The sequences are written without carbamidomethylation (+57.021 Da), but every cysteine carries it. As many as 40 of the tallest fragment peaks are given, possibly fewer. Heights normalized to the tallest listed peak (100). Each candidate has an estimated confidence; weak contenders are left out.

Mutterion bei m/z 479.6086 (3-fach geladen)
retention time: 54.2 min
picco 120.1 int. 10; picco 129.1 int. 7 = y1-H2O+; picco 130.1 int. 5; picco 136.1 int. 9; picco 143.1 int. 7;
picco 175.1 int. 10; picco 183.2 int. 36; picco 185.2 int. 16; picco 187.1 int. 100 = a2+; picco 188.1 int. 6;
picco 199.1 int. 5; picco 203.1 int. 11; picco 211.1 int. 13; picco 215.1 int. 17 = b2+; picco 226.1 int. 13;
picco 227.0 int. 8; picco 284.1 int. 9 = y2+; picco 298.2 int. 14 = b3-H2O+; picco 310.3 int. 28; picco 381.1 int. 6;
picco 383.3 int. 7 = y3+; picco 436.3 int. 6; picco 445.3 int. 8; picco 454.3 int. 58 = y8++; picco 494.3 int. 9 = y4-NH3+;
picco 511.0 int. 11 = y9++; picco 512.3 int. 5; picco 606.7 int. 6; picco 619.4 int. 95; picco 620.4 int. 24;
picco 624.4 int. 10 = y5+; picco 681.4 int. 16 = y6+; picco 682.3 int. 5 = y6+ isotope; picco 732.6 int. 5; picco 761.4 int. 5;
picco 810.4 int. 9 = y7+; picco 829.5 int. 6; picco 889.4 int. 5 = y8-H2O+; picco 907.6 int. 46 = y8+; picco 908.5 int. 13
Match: TLTTIPEGLQVHK
Conf.: 99%
Formula: C64H109N17O20
Mass error: +0.3 ppm
Backbone bonds with an ion: 8 of 12
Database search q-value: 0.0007
Measured neutral mass: 1435.804 Da

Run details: The study covers Rhizobium sp. Leaf68 and Sphingomonas sp. Leaf257. The digestion used trypsin. Precursors were fragmented using HCD; instrument: Orbitrap Fusion. Low-resolution MS/MS; allow 0.5 m/z on fragment masses.